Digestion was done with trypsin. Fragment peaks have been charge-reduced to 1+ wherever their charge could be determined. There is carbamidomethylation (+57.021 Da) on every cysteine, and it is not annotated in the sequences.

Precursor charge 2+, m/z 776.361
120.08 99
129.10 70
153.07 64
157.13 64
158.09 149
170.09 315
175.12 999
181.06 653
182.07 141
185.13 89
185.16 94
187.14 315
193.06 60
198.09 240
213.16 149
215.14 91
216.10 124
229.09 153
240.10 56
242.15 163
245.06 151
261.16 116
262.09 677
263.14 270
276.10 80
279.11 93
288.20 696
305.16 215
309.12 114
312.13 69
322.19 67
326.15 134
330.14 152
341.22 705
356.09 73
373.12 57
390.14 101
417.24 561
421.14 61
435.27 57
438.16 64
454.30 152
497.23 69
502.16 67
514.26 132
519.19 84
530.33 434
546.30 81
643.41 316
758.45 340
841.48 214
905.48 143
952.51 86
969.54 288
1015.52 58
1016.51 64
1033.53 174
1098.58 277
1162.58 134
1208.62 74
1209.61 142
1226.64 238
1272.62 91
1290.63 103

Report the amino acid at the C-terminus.
Residue: arginine (R).

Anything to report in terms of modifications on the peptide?
Yes, report oxidation on M2 and oxidation on M6.

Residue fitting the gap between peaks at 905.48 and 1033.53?
Here the gap is 128.05, a match for glutamine (Q) with its residue mass of 128.06.

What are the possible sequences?
NM(ox)QEQM(ox)DILELR (0.99)

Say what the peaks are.
175.12 (y1); 288.20 (y2); 417.24 (y3); 530.33 (y4); 643.41 (y5); 905.48 (y7); 1033.53 (y8); 1162.58 (y9); 1290.63 (y10); 262.09 (b2); 390.14 (b3); 519.19 (b4); 158.09 (y1-NH3); 841.48 (y7-CH4SO); 969.54 (y8-CH4SO); 1015.52 (y8-H2O); 1016.51 (y8-NH3); 1098.58 (y9-CH4SO); 1226.64 (y10-CH4SO); 1272.62 (y10-H2O); 198.09 (b2-CH4SO); 245.06 (b2-NH3); 326.15 (b3-CH4SO); 373.12 (b3-NH3); 502.16 (b4-NH3); 276.10 (internal M(ox)Q)

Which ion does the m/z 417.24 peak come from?
m/z 417.24 is due to y3, that is, the last 3 residues (ELR), charge 1+.